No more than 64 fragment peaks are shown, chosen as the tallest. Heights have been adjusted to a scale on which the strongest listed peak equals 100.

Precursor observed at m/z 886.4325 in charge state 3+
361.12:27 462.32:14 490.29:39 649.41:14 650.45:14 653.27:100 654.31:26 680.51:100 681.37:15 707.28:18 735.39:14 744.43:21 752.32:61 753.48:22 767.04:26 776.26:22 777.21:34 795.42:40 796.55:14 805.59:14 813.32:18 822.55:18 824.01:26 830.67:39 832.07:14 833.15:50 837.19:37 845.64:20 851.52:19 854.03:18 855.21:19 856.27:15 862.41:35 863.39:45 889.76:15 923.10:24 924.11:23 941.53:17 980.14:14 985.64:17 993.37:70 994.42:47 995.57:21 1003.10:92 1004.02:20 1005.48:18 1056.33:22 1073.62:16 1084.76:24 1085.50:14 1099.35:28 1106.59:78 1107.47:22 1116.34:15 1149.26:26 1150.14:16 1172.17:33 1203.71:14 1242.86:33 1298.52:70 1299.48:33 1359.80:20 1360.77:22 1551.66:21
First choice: SQVFSTYQDNQPGVLIQVYEGER
Estimated confidence: 99%
Molecular formula: C117H177N31O40 | Bond coverage: 13 of 22 | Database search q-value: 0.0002 | Organism: Trypanosoma cruzi | Neutral mass: 2656.276 Da
Ion assignments: y(12)++ = 680.51; y(5) = 653.27; b(18)++ = 1003.10; y(9) = 1106.59; y(8) = 993.37; b(11) = 1298.52; y(6) = 752.32; b(15)++ = 833.15; y(8) M+1 = 994.42; y(7)-NH3 = 863.39; b(7)-H2O = 795.42; y(4) = 490.29; y(7)-H2O = 862.41; b(11) M+1 = 1299.48; y(20)++ = 1172.17; y(3) = 361.12; y(5) M+1 = 654.31; b(20)++ = 1149.26; b(15)-H2O++ = 824.01; b(19)++ = 1084.76; y(16)++ = 923.10; b(9) = 1056.33; y(9) M+1 = 1107.47; b(14)++ = 776.26; y(6) M+1 = 753.48; y(13)++ = 744.43; b(14) = 1551.66; y(12) = 1359.80; b(7) = 813.32; b(8) = 941.53; b(16)++ = 889.76; y(13)-H2O++ or y(6)-NH3 = 735.39; b(7)-H2O M+1 = 796.55

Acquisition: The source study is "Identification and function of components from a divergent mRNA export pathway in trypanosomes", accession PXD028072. The biological source of the sample is Trypanosoma cruzi Dm28c. Conditions of this sample: strain: Dm28c; genotype: wild type. Proteolytic enzyme: trypsin. Measurements were performed with LTQ Orbitrap XL ETD as the instrument. Expect fragment mass errors of up to 0.5 m/z.